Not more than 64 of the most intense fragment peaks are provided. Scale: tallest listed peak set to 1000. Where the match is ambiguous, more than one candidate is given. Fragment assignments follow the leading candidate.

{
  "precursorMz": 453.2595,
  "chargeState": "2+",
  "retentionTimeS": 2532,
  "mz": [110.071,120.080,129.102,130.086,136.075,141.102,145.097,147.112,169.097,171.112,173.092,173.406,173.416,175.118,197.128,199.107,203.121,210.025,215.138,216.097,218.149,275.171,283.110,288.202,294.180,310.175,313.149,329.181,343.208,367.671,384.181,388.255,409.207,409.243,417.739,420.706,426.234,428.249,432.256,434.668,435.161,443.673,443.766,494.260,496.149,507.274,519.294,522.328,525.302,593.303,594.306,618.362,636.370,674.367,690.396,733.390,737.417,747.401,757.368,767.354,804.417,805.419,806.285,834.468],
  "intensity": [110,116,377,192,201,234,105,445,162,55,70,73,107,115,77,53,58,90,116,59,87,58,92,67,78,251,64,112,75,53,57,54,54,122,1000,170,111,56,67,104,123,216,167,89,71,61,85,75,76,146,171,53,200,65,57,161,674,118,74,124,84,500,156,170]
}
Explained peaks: 147.11 is y1 +K, 310.18 is y2 +Y, 409.24 is y3 +V, 522.33 is y4 +I, 636.37 is y5 +N, 737.42 is y6 +T, 834.47 is y7 +P, 417.74 is y7++, 169.10 is b2 +AP, 129.10 is y1-H2O, 130.09 is y1-NH3, 141.10 is a2, 171.11 is PT-CO internal, 199.11 is PT internal, 216.10 is TN internal, 313.15 is PTN internal, 329.18 is TNI internal, 426.23 is PTNI internal, 428.25 is TNIV internal, 525.30 is PTNIV internal, 136.08 is imm. Y
ID: APTNIVYK
How sure: 99%
Other candidates: none
Calculated mass: 904.5018 Da
Precursor mass error: +2.9 ppm
Bond coverage: 7 of 7
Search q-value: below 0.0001
Source protein: Replication protein A 32 kDa subunit (RPA2, P15927)
Species: Homo sapiens
Precursor neutral mass: 904.504 Da
Order not fixed by the main ion series: none

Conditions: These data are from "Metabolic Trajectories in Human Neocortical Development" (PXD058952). Sample source (organism): Homo sapiens. Digested with trypsin. Mass spectrometer: Orbitrap Fusion. Fragmentation method: HCD.